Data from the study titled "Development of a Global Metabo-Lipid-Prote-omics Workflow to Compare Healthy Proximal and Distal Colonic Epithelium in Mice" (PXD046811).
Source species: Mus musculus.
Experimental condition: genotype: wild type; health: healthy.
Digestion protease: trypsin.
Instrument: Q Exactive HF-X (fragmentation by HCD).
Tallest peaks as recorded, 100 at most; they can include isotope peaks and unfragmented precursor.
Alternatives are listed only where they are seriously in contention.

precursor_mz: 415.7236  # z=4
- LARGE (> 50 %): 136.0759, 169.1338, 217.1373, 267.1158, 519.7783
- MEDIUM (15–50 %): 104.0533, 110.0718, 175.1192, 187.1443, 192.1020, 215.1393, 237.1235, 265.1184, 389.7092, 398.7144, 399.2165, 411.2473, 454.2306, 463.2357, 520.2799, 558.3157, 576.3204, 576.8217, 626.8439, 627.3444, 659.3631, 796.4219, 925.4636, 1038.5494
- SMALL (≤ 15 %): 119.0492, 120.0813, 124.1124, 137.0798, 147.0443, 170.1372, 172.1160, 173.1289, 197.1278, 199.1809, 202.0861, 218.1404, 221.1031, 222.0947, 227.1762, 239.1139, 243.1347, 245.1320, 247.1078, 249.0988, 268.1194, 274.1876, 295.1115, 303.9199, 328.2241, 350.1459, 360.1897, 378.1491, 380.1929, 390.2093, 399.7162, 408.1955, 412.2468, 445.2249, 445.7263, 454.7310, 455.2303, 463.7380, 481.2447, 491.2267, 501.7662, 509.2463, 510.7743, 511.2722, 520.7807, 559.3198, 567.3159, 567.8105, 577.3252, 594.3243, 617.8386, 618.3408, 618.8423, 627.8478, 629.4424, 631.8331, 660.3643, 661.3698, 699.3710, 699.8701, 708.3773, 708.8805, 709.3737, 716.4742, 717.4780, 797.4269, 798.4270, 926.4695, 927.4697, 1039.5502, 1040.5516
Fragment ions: 175.1192 y1; 274.1876 y2; 411.2473 y3; 558.3157 y4; 659.3631 y5; 796.4219 y6; 398.7144 y6^2+; 925.4636 y7; 463.2357 y7^2+; 1038.5494 y8; 519.7783 y8^2+; 576.3204 y9^2+; 626.8439 y10^2+; 708.3773 y11^2+; 245.1320 b2; 408.1955 b3; 509.2463 b4; 389.7092 y6-H2O^2+; 454.2306 y7-H2O^2+; 510.7743 y8-H2O^2+; 567.3159 y9-H2O^2+; 567.8105 y9-NH3^2+; 617.8386 y10-H2O^2+; 699.3710 y11-H2O^2+; 217.1373 a2; 481.2447 a4; 187.1443 int(TI-CO); 197.1278 int(TI-H2O); 199.1809 int(IL-CO); 215.1393 int(TI); 221.1031 int(HT-H2O); 227.1762 int(IL); 237.1235 int(YT-CO); 239.1139 int(HT); 243.1347 int(LE); 247.1078 int(YT-H2O); 265.1184 int(YT); 267.1158 int(MY-CO); 295.1115 int(MY); 328.2241 int(TIL); 380.1929 int(LEH); 104.0533 Imm-M; 110.0718 Imm-H; 120.0813 Imm-F; 136.0759 Imm-Y; 137.0798 Imm-Y 13C; 218.1404 a2 13C; 268.1194 int(MY-CO) 13C; 390.2093 y6-H2O^2+ 13C; 399.2165 y6^2+ 13C; 399.7162 y6^2+ 13C2; 412.2468 y3 13C; 454.7310 y7-H2O^2+ 13C; 455.2303 y7-H2O^2+ 13C2; 463.7380 y7^2+ 13C; 511.2722 y8-H2O^2+ 13C; 520.2799 y8^2+ 13C; 520.7807 y8^2+ 13C2; 559.3198 y4 13C; 576.8217 y9^2+ 13C; 577.3252 y9^2+ 13C2; 618.3408 y10-H2O^2+ 13C; 618.8423 y10-H2O^2+ 13C2; 627.3444 y10^2+ 13C; 627.8478 y10^2+ 13C2; 660.3643 y5 13C; 661.3698 y5 13C2; 699.8701 y11-H2O^2+ 13C; 708.8805 y11^2+ 13C; 797.4269 y6 13C; 798.4270 y6 13C2; 926.4695 y7 13C; 927.4697 y7 13C2; 1039.5502 y8 13C; 1040.5516 y8 13C2
Hits:
  IMYTILEHTFHVR (prob. 0.99)
Modifications: none
Molecular formula: C77H118N20O19S
Calculated monoisotopic mass: 1658.8603 Da
Intensity explained: 84%
Bond coverage: 11 of 12
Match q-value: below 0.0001
Measured neutral mass: 1658.865 Da